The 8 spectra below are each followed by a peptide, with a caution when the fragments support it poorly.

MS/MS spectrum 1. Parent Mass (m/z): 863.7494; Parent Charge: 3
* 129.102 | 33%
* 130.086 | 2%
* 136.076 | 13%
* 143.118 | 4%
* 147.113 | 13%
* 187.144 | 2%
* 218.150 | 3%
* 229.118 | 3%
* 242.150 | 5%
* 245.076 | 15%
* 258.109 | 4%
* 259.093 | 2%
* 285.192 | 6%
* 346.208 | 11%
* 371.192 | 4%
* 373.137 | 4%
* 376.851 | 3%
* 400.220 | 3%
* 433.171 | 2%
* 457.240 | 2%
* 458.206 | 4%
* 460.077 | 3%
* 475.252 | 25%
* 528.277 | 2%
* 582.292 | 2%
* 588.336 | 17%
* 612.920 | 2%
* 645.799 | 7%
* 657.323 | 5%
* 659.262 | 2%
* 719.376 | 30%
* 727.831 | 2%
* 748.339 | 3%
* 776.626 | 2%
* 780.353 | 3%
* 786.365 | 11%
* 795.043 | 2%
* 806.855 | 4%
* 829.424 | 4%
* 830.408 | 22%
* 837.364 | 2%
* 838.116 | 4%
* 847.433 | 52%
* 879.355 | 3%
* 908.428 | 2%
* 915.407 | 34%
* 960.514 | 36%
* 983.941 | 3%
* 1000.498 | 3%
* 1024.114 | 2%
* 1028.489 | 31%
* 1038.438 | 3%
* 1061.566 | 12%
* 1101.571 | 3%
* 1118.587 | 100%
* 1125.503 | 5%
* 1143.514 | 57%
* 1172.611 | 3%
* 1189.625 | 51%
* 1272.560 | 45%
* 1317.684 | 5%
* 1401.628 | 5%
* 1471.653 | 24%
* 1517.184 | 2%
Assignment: VK(+57.02)DQEEELDEQAGTIQMLEQAK (low, 40%) / (+57.02)-VKDQEEELDEQAGTIQMLEQAK (very low, 30%) / other (very low, 30%)
The site of the modification is ambiguous.
Annotated peaks, taking the likeliest candidate:
* 129.102 | 33% (y1-H2O+)
* 130.086 | 2% (y1-NH3+)
* 136.076 | 13% (?)
* 143.118 | 4% (?)
* 147.113 | 13% (y1+)
* 187.144 | 2% (?)
* 218.150 | 3% (y2+)
* 229.118 | 3% (LD internal)
* 242.150 | 5% (IQ internal)
* 245.076 | 15% (DE internal)
* 258.109 | 4% (QE internal)
* 259.093 | 2% (EE internal)
* 285.192 | 6% (b2+)
* 346.208 | 11% (y3+)
* 371.192 | 4% (LEQ internal)
* 373.137 | 4% (DQE internal)
* 376.851 | 3% (?)
* 400.220 | 3% (b3+)
* 433.171 | 2% (?)
* 457.240 | 2% (y4-H2O+)
* 458.206 | 4% (b7++)
* 460.077 | 3% (?)
* 475.252 | 25% (y4+)
* 528.277 | 2% (b4+)
* 582.292 | 2% (?)
* 588.336 | 17% (y5+)
* 612.920 | 2% (?)
* 645.799 | 7% (?)
* 657.323 | 5% (b5+)
* 659.262 | 2% (?)
* 719.376 | 30% (y6+)
* 727.831 | 2% (?)
* 748.339 | 3% (?)
* 776.626 | 2% (?)
* 780.353 | 3% (?)
* 786.365 | 11% (b6+)
* 795.043 | 2% (?)
* 806.855 | 4% (b14-NH3++)
* 829.424 | 4% (y7-H2O+)
* 830.408 | 22% (y7-NH3+)
* 837.364 | 2% (?)
* 838.116 | 4% (?)
* 847.433 | 52% (y7+)
* 879.355 | 3% (?)
* 908.428 | 2% (?)
* 915.407 | 34% (b7+)
* 960.514 | 36% (y8+)
* 983.941 | 3% (?)
* 1000.498 | 3% (a8+)
* 1024.114 | 2% (?)
* 1028.489 | 31% (b8+)
* 1038.438 | 3% (?)
* 1061.566 | 12% (y9+)
* 1101.571 | 3% (y10-NH3+)
* 1118.587 | 100% (y10+)
* 1125.503 | 5% (b9-H2O+)
* 1143.514 | 57% (b9+)
* 1172.611 | 3% (?)
* 1189.625 | 51% (y11+)
* 1272.560 | 45% (b10+)
* 1317.684 | 5% (y12+)
* 1401.628 | 5% (?)
* 1471.653 | 24% (b12+)
* 1517.184 | 2% (?)

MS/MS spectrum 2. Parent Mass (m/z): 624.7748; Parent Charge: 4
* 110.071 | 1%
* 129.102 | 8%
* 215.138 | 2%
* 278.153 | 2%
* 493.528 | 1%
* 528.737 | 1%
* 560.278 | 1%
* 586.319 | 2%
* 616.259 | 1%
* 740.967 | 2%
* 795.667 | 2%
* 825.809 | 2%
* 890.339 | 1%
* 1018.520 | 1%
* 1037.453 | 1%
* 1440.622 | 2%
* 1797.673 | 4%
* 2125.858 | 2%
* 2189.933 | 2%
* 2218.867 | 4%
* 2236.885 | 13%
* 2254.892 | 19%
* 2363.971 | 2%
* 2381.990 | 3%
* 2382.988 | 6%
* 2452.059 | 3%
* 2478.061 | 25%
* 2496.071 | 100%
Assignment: LKEQSIFGDHRDEEEETHMK, carrying a calcium ion in place of two protons (+37.947 Da) at an undetermined site (low, 40%) / other (low, 60%)
Annotated peaks:
* 110.071 | 1% (imm. H)
* 129.102 | 8% (y1-H2O+)
* 215.138 | 2% (?)
* 278.153 | 2% (y2+)
* 493.528 | 1% (?)
* 528.737 | 1% (b9++)
* 560.278 | 1% (?)
* 586.319 | 2% (b5+)
* 616.259 | 1% (?)
* 740.967 | 2% (?)
* 795.667 | 2% (?)
* 825.809 | 2% (y13++)
* 890.339 | 1% (y14-H2O++)
* 1018.520 | 1% (?)
* 1037.453 | 1% (?)
* 1440.622 | 2% (y11+)
* 1797.673 | 4% (y14+)
* 2125.858 | 2% (y17+)
* 2189.933 | 2% (?)
* 2218.867 | 4% (?)
* 2236.885 | 13% (y18-H2O+)
* 2254.892 | 19% (y18+)
* 2363.971 | 2% (?)
* 2381.990 | 3% (?)
* 2382.988 | 6% (y19+)
* 2452.059 | 3% (?)
* 2478.061 | 25% (?)
* 2496.071 | 100% (parent+)

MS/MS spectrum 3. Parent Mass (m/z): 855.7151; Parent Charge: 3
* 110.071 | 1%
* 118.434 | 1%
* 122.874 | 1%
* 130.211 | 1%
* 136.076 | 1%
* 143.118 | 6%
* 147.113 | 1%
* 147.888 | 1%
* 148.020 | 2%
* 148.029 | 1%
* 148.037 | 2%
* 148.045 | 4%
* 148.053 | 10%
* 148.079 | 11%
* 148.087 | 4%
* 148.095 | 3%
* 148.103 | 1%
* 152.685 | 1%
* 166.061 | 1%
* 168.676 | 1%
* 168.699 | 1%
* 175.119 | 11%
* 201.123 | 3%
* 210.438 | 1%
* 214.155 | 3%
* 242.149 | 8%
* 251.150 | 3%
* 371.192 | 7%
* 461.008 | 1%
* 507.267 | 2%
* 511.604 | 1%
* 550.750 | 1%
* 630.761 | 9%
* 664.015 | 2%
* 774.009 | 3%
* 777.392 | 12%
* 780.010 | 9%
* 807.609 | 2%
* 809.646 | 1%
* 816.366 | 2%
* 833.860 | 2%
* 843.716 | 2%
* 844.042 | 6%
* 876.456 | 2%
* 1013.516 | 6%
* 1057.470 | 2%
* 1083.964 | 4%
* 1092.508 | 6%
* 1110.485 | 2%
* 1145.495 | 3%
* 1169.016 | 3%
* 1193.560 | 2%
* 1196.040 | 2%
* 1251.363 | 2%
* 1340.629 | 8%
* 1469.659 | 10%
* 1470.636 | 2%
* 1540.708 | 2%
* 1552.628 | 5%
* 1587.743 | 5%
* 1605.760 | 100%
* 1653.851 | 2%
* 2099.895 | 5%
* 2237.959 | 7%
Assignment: EVVAGSHELGQDYEHVTMLQER plus a calcium ion in place of two protons (+37.947 Da), site not determined (low, 40%) / other (low, 60%)
Annotated peaks:
* 110.071 | 1% (imm. H)
* 118.434 | 1% (?)
* 122.874 | 1% (?)
* 130.211 | 1% (?)
* 136.076 | 1% (imm. Y)
* 143.118 | 6% (?)
* 147.113 | 1% (?)
* 147.888 | 1% (?)
* 148.020 | 2% (?)
* 148.029 | 1% (?)
* 148.037 | 2% (?)
* 148.045 | 4% (?)
* 148.053 | 10% (?)
* 148.079 | 11% (?)
* 148.087 | 4% (?)
* 148.095 | 3% (?)
* 148.103 | 1% (?)
* 152.685 | 1% (?)
* 166.061 | 1% (?)
* 168.676 | 1% (?)
* 168.699 | 1% (?)
* 175.119 | 11% (y1+)
* 201.123 | 3% (a2+)
* 210.438 | 1% (?)
* 214.155 | 3% (LQ-CO internal)
* 242.149 | 8% (LQ internal)
* 251.150 | 3% (?)
* 371.192 | 7% (LQE internal)
* 461.008 | 1% (?)
* 507.267 | 2% (y8++)
* 511.604 | 1% (?)
* 550.750 | 1% (?)
* 630.761 | 9% (b12++)
* 664.015 | 2% (?)
* 774.009 | 3% (?)
* 777.392 | 12% (y6+)
* 780.010 | 9% (?)
* 807.609 | 2% (?)
* 809.646 | 1% (?)
* 816.366 | 2% (?)
* 833.860 | 2% (?)
* 843.716 | 2% (?)
* 844.042 | 6% (?)
* 876.456 | 2% (y7+)
* 1013.516 | 6% (y8+)
* 1057.470 | 2% (?)
* 1083.964 | 4% (y18++)
* 1092.508 | 6% (?)
* 1110.485 | 2% (y19-H2O++)
* 1145.495 | 3% (b11+)
* 1169.016 | 3% (y20++)
* 1193.560 | 2% (?)
* 1196.040 | 2% (?)
* 1251.363 | 2% (?)
* 1340.629 | 8% (?)
* 1469.659 | 10% (?)
* 1470.636 | 2% (?)
* 1540.708 | 2% (?)
* 1552.628 | 5% (b14+)
* 1587.743 | 5% (y13-H2O+)
* 1605.760 | 100% (y13+)
* 1653.851 | 2% (?)
* 2099.895 | 5% (?)
* 2237.959 | 7% (y19+)

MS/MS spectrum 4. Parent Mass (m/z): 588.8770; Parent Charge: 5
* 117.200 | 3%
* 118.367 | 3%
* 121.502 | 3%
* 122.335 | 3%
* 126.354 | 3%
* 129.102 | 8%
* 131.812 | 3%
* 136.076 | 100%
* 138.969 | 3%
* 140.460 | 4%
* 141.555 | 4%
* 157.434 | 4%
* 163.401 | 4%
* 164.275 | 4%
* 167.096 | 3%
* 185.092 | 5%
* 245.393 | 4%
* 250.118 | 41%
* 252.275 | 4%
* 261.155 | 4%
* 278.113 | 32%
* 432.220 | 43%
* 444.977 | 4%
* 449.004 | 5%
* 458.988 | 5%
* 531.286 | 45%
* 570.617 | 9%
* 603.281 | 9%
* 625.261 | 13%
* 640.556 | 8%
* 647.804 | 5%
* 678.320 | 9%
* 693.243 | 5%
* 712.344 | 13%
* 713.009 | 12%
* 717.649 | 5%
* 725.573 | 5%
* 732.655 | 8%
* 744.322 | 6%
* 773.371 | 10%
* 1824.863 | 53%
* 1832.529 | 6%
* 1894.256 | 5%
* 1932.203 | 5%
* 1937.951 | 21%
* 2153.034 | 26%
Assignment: NYSPYYNTIDDLKDQIVDLTVGNNK with a calcium ion in place of two protons (+37.947 Da); the site is not settled (low, 40%) / other (low, 60%)
Annotated peaks:
* 117.200 | 3% (?)
* 118.367 | 3% (?)
* 121.502 | 3% (?)
* 122.335 | 3% (?)
* 126.354 | 3% (?)
* 129.102 | 8% (y1-H2O+)
* 131.812 | 3% (?)
* 136.076 | 100% (imm. Y)
* 138.969 | 3% (?)
* 140.460 | 4% (?)
* 141.555 | 4% (?)
* 157.434 | 4% (?)
* 163.401 | 4% (?)
* 164.275 | 4% (?)
* 167.096 | 3% (?)
* 185.092 | 5% (SP internal)
* 245.393 | 4% (?)
* 250.118 | 41% (a2+)
* 252.275 | 4% (?)
* 261.155 | 4% (y2+)
* 278.113 | 32% (b2+)
* 432.220 | 43% (y4+)
* 444.977 | 4% (?)
* 449.004 | 5% (?)
* 458.988 | 5% (?)
* 531.286 | 45% (y5+)
* 570.617 | 9% (?)
* 603.281 | 9% (?)
* 625.261 | 13% (b5+)
* 640.556 | 8% (?)
* 647.804 | 5% (?)
* 678.320 | 9% (?)
* 693.243 | 5% (?)
* 712.344 | 13% (?)
* 713.009 | 12% (?)
* 717.649 | 5% (?)
* 725.573 | 5% (?)
* 732.655 | 8% (?)
* 744.322 | 6% (?)
* 773.371 | 10% (?)
* 1824.863 | 53% (y16+)
* 1832.529 | 6% (?)
* 1894.256 | 5% (?)
* 1932.203 | 5% (?)
* 1937.951 | 21% (y17+)
* 2153.034 | 26% (y19+)

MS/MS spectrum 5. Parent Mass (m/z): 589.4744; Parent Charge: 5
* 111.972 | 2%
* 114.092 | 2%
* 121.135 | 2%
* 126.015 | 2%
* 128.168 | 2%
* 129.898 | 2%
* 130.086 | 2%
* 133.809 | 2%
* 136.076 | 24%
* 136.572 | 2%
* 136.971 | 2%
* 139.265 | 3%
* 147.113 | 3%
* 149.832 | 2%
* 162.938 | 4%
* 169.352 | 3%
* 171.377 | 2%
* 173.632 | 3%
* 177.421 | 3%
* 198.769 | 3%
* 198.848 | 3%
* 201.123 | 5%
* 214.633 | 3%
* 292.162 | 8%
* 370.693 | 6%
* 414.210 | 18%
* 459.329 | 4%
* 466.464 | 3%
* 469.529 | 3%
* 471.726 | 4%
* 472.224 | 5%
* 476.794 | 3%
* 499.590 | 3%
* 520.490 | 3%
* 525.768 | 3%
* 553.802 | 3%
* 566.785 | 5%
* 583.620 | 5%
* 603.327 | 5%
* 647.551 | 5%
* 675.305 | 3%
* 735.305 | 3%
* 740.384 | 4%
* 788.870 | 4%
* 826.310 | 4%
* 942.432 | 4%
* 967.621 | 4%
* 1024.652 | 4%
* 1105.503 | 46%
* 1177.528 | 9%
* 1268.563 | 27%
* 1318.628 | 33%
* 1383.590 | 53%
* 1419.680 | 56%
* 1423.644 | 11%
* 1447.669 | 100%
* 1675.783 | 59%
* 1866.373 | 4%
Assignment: VEQIAAIAQELNELDYYDSHNVNTR + a calcium ion in place of two protons (+37.947 Da) (site open) (low, 40%) / other (low, 60%)
Annotated peaks:
* 111.972 | 2% (?)
* 114.092 | 2% (?)
* 121.135 | 2% (?)
* 126.015 | 2% (?)
* 128.168 | 2% (?)
* 129.898 | 2% (?)
* 130.086 | 2% (?)
* 133.809 | 2% (?)
* 136.076 | 24% (imm. Y)
* 136.572 | 2% (?)
* 136.971 | 2% (?)
* 139.265 | 3% (?)
* 147.113 | 3% (?)
* 149.832 | 2% (?)
* 162.938 | 4% (?)
* 169.352 | 3% (?)
* 171.377 | 2% (?)
* 173.632 | 3% (?)
* 177.421 | 3% (?)
* 198.769 | 3% (?)
* 198.848 | 3% (?)
* 201.123 | 5% (?)
* 214.633 | 3% (?)
* 292.162 | 8% (?)
* 370.693 | 6% (y6++)
* 414.210 | 18% (y7++)
* 459.329 | 4% (?)
* 466.464 | 3% (?)
* 469.529 | 3% (?)
* 471.726 | 4% (y8++)
* 472.224 | 5% (?)
* 476.794 | 3% (?)
* 499.590 | 3% (?)
* 520.490 | 3% (?)
* 525.768 | 3% (?)
* 553.802 | 3% (?)
* 566.785 | 5% (?)
* 583.620 | 5% (?)
* 603.327 | 5% (y5+)
* 647.551 | 5% (?)
* 675.305 | 3% (?)
* 735.305 | 3% (?)
* 740.384 | 4% (y6+)
* 788.870 | 4% (?)
* 826.310 | 4% (?)
* 942.432 | 4% (y8+)
* 967.621 | 4% (?)
* 1024.652 | 4% (?)
* 1105.503 | 46% (y9+)
* 1177.528 | 9% (?)
* 1268.563 | 27% (y10+)
* 1318.628 | 33% (b12+)
* 1383.590 | 53% (y11+)
* 1419.680 | 56% (a13+)
* 1423.644 | 11% (?)
* 1447.669 | 100% (b13+)
* 1675.783 | 59% (b15+)
* 1866.373 | 4% (?)

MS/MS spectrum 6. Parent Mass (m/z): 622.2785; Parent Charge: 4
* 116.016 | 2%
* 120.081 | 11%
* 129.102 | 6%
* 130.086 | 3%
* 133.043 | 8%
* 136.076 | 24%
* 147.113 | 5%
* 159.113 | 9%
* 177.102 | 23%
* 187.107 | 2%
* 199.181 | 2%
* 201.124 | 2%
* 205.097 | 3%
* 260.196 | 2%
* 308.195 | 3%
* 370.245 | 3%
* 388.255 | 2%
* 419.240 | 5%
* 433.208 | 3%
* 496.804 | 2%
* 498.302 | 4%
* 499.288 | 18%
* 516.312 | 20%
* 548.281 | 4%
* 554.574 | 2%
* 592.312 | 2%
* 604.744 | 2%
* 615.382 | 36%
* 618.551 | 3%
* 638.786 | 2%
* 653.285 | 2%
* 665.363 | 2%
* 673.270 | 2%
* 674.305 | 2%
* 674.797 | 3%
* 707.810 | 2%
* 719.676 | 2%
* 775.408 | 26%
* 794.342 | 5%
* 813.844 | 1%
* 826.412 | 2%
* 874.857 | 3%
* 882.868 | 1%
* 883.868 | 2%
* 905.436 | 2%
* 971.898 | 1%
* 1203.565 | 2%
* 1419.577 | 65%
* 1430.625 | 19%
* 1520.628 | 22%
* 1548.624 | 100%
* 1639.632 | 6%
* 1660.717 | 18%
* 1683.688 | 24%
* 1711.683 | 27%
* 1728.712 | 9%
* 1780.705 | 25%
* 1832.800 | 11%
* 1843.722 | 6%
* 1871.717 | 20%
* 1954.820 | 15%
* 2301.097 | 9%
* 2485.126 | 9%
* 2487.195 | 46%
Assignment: GFEVVYMTEPIDEYC(+57.02)VQQLK + a calcium ion in place of two protons (+37.947 Da) (site open) (fairly high, 90%)
Annotated peaks:
* 116.016 | 2% (?)
* 120.081 | 11% (imm. F)
* 129.102 | 6% (y1-H2O+)
* 130.086 | 3% (y1-NH3+)
* 133.043 | 8% (imm. C(cam))
* 136.076 | 24% (imm. Y)
* 147.113 | 5% (y1+)
* 159.113 | 9% (?)
* 177.102 | 23% (a2+)
* 187.107 | 2% (?)
* 199.181 | 2% (?)
* 201.124 | 2% (?)
* 205.097 | 3% (b2+)
* 260.196 | 2% (y2+)
* 308.195 | 3% (y5++)
* 370.245 | 3% (y3-H2O+)
* 388.255 | 2% (y3+)
* 419.240 | 5% (?)
* 433.208 | 3% (b4+)
* 496.804 | 2% (?)
* 498.302 | 4% (y4-H2O+)
* 499.288 | 18% (y4-NH3+)
* 516.312 | 20% (y4+)
* 548.281 | 4% (?)
* 554.574 | 2% (?)
* 592.312 | 2% (?)
* 604.744 | 2% (?)
* 615.382 | 36% (y5+)
* 618.551 | 3% (?)
* 638.786 | 2% (?)
* 653.285 | 2% (?)
* 665.363 | 2% (?)
* 673.270 | 2% (?)
* 674.305 | 2% (?)
* 674.797 | 3% (?)
* 707.810 | 2% (?)
* 719.676 | 2% (?)
* 775.408 | 26% (y6+)
* 794.342 | 5% (?)
* 813.844 | 1% (?)
* 826.412 | 2% (?)
* 874.857 | 3% (?)
* 882.868 | 1% (?)
* 883.868 | 2% (?)
* 905.436 | 2% (?)
* 971.898 | 1% (?)
* 1203.565 | 2% (?)
* 1419.577 | 65% (b12+)
* 1430.625 | 19% (y11+)
* 1520.628 | 22% (a13+)
* 1548.624 | 100% (b13+)
* 1639.632 | 6% (?)
* 1660.717 | 18% (y13+)
* 1683.688 | 24% (a14+)
* 1711.683 | 27% (b14+)
* 1728.712 | 9% (?)
* 1780.705 | 25% (?)
* 1832.800 | 11% (?)
* 1843.722 | 6% (a15+)
* 1871.717 | 20% (b15+)
* 1954.820 | 15% (y15+)
* 2301.097 | 9% (?)
* 2485.126 | 9% (?)
* 2487.195 | 46% (?)

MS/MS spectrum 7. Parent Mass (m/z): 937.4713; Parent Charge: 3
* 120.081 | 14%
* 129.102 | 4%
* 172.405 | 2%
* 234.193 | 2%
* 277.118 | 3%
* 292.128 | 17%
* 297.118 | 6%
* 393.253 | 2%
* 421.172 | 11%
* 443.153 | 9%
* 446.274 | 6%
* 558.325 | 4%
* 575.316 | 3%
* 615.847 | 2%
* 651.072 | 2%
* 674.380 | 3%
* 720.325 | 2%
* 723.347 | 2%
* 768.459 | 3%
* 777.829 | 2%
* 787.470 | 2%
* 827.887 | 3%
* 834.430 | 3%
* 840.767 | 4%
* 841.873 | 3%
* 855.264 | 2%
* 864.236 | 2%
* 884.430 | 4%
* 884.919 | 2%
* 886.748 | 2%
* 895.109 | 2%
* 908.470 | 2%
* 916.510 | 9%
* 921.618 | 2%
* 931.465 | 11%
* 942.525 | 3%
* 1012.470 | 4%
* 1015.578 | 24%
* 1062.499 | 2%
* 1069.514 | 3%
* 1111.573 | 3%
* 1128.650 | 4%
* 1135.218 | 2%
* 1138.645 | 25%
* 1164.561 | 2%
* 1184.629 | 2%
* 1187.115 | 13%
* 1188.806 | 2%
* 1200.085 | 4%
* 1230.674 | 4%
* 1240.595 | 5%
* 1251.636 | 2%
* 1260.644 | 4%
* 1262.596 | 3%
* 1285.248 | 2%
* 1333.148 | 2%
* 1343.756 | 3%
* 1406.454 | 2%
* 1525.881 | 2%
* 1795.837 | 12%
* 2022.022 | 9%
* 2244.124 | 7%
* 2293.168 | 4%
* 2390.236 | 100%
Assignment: SGFEPASLKEEVGEEAIVELVENGKK + a sodium ion in place of a proton (+21.982 Da) (site open) (low, 40%) / other (low, 60%)
Annotated peaks:
* 120.081 | 14% (imm. F)
* 129.102 | 4% (y1-H2O+)
* 172.405 | 2% (?)
* 234.193 | 2% (?)
* 277.118 | 3% (FE internal)
* 292.128 | 17% (b3+)
* 297.118 | 6% (?)
* 393.253 | 2% (?)
* 421.172 | 11% (b4+)
* 443.153 | 9% (?)
* 446.274 | 6% (y4+)
* 558.325 | 4% (?)
* 575.316 | 3% (y5+)
* 615.847 | 2% (?)
* 651.072 | 2% (?)
* 674.380 | 3% (y6+)
* 720.325 | 2% (?)
* 723.347 | 2% (?)
* 768.459 | 3% (?)
* 777.829 | 2% (?)
* 787.470 | 2% (y7+)
* 827.887 | 3% (?)
* 834.430 | 3% (?)
* 840.767 | 4% (?)
* 841.873 | 3% (b16++)
* 855.264 | 2% (?)
* 864.236 | 2% (?)
* 884.430 | 4% (?)
* 884.919 | 2% (?)
* 886.748 | 2% (?)
* 895.109 | 2% (?)
* 908.470 | 2% (?)
* 916.510 | 9% (y8+)
* 921.618 | 2% (?)
* 931.465 | 11% (parent-H2O+++)
* 942.525 | 3% (?)
* 1012.470 | 4% (b19++)
* 1015.578 | 24% (y9+)
* 1062.499 | 2% (?)
* 1069.514 | 3% (?)
* 1111.573 | 3% (y20++)
* 1128.650 | 4% (y10+)
* 1135.218 | 2% (?)
* 1138.645 | 25% (?)
* 1164.561 | 2% (?)
* 1184.629 | 2% (?)
* 1187.115 | 13% (y22-NH3++)
* 1188.806 | 2% (?)
* 1200.085 | 4% (?)
* 1230.674 | 4% (?)
* 1240.595 | 5% (?)
* 1251.636 | 2% (y23-NH3++)
* 1260.644 | 4% (?)
* 1262.596 | 3% (?)
* 1285.248 | 2% (?)
* 1333.148 | 2% (?)
* 1343.756 | 3% (?)
* 1406.454 | 2% (?)
* 1525.881 | 2% (?)
* 1795.837 | 12% (b17+)
* 2022.022 | 9% (y18+)
* 2244.124 | 7% (?)
* 2293.168 | 4% (y21+)
* 2390.236 | 100% (y22+)

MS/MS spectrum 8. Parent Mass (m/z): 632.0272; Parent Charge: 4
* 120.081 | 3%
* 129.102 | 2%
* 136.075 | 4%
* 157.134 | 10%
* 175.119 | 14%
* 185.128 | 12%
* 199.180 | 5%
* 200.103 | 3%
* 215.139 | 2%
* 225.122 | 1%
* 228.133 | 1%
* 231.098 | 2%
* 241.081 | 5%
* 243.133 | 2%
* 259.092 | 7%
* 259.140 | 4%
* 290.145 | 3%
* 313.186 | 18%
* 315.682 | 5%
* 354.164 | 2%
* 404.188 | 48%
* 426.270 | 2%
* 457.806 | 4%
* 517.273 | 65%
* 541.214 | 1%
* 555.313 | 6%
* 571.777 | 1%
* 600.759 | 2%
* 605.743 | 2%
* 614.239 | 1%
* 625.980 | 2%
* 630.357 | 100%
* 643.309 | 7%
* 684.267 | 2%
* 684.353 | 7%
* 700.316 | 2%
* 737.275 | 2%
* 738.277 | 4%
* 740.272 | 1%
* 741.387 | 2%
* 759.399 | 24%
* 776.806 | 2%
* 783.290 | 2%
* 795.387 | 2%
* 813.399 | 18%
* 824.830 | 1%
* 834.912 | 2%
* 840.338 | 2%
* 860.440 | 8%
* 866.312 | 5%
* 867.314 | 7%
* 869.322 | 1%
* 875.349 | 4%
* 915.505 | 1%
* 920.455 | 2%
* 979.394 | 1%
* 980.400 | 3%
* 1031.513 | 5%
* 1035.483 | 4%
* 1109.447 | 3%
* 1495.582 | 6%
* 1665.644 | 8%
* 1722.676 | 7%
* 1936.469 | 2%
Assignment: IAQLEEELEEEQGNTELINDR and an iron(III) ion in place of three protons (+52.911 Da), position not fixed by the fragments (fairly high, 90%)
Annotated peaks:
* 120.081 | 3% (?)
* 129.102 | 2% (?)
* 136.075 | 4% (?)
* 157.134 | 10% (a2+)
* 175.119 | 14% (y1+)
* 185.128 | 12% (b2+)
* 199.180 | 5% (?)
* 200.103 | 3% (AQ internal)
* 215.139 | 2% (LE-CO internal)
* 225.122 | 1% (LE-H2O internal)
* 228.133 | 1% (IN internal)
* 231.098 | 2% (TE internal)
* 241.081 | 5% (EE-H2O internal)
* 243.133 | 2% (LE internal)
* 259.092 | 7% (EE internal)
* 259.140 | 4% (y4++)
* 290.145 | 3% (y2+)
* 313.186 | 18% (b3+)
* 315.682 | 5% (y5++)
* 354.164 | 2% (?)
* 404.188 | 48% (y3+)
* 426.270 | 2% (b4+)
* 457.806 | 4% (?)
* 517.273 | 65% (y4+)
* 541.214 | 1% (?)
* 555.313 | 6% (b5+)
* 571.777 | 1% (y10-NH3++)
* 600.759 | 2% (?)
* 605.743 | 2% (?)
* 614.239 | 1% (?)
* 625.980 | 2% (?)
* 630.357 | 100% (y5+)
* 643.309 | 7% (?)
* 684.267 | 2% (?)
* 684.353 | 7% (?)
* 700.316 | 2% (?)
* 737.275 | 2% (?)
* 738.277 | 4% (?)
* 740.272 | 1% (?)
* 741.387 | 2% (y6-H2O+)
* 759.399 | 24% (y6+)
* 776.806 | 2% (?)
* 783.290 | 2% (?)
* 795.387 | 2% (?)
* 813.399 | 18% (?)
* 824.830 | 1% (?)
* 834.912 | 2% (?)
* 840.338 | 2% (?)
* 860.440 | 8% (y7+)
* 866.312 | 5% (b7+)
* 867.314 | 7% (?)
* 869.322 | 1% (?)
* 875.349 | 4% (?)
* 915.505 | 1% (?)
* 920.455 | 2% (?)
* 979.394 | 1% (b8+)
* 980.400 | 3% (?)
* 1031.513 | 5% (y9+)
* 1035.483 | 4% (?)
* 1109.447 | 3% (?)
* 1495.582 | 6% (?)
* 1665.644 | 8% (b14+)
* 1722.676 | 7% (?)
* 1936.469 | 2% (?)

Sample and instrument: The biological source of the sample is Homo sapiens. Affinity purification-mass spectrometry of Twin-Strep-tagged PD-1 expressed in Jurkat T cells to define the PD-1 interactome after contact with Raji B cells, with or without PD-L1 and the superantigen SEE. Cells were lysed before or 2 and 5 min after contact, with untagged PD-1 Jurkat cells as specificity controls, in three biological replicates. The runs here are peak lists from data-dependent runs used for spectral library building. The sample was digested using trypsin. The spectra were recorded on Orbitrap Fusion Lumos. Fragments with a clear isotope pattern were recalculated as singly charged ions.